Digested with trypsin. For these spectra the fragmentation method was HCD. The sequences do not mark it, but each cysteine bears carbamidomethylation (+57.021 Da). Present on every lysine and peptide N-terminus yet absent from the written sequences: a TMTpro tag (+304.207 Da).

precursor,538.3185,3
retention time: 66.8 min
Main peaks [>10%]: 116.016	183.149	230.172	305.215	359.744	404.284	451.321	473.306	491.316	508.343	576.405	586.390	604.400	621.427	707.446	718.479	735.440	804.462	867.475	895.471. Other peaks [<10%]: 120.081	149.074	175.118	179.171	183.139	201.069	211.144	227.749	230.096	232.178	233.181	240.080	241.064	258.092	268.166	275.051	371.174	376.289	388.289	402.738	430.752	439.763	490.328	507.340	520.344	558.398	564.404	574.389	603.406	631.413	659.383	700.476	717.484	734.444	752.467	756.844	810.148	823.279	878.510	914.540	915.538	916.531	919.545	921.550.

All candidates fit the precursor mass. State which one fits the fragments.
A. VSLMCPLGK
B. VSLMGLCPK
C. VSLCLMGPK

Answer: A, VSLMCPLGK. Ion matches (b and y): 12 for A, 7 for B and 4 for C.

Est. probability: 0.99
Fragment ions:
PL-28 internal: 183.149
PL internal: 211.144
CP-28 internal: 230.096
CP internal: 258.092
PLG internal: 268.166
tag ion: 305.215
y4^2: 359.744
CPL internal: 371.174
a1: 376.289
b1: 404.284
y5^2: 439.763
y1: 451.321
b2-18: 473.306
y2-18: 490.328
b2: 491.316
y2: 508.343
a3: 576.405
b3-18: 586.390
b3: 604.400
y3: 621.427
a4: 707.446
y4: 718.479
b4: 735.440
a5: 867.475
y5: 878.510
b5: 895.471